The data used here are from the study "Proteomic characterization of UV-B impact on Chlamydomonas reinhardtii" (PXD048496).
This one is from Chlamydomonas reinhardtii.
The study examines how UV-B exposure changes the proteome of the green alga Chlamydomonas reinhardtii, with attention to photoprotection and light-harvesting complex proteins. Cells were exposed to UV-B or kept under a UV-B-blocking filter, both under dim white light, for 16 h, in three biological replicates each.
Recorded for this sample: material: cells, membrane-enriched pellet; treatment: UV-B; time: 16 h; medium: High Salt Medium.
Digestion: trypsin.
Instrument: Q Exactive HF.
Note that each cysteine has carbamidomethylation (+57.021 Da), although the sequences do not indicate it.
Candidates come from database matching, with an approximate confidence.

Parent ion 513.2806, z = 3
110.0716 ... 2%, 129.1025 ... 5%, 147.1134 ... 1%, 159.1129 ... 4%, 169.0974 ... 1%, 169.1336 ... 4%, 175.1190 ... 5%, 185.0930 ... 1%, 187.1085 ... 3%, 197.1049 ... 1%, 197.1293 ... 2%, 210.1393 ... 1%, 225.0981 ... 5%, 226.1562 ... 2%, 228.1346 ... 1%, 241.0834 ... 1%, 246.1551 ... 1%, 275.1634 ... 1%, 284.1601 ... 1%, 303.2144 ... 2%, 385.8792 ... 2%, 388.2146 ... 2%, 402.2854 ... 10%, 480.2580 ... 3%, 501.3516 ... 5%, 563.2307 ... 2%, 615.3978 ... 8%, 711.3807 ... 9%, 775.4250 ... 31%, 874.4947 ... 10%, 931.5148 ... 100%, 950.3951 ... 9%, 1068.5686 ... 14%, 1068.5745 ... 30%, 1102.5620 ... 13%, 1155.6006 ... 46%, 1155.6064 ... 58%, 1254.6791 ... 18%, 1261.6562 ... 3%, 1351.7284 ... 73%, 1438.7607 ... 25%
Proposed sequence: VSPVSHGVCNVVKR (confidence 0.99)
Species: Chlamydomonas reinhardtii
Residues the ladder does not order: none
Fragment annotation: {"175.1190": "y1", "303.2144": "y2", "402.2854": "y3", "501.3516": "y4", "615.3978": "y5", "775.4250": "y6", "388.2146": "y6++", "874.4947": "y7", "931.5148": "y8", "1068.5745": "y9", "1155.6064": "y10", "1254.6791": "y11", "1351.7284": "y12", "1438.7607": "y13", "480.2580": "y13+++", "187.1085": "b2", "284.1601": "b3", "169.0974": "b2-H2O", "159.1129": "a2", "169.1336": "internal PV-CO", "185.0930": "internal SP", "197.1049": "internal SH-CO", "197.1293": "internal PV", "225.0981": "internal SH", "110.0716": "immonium H"}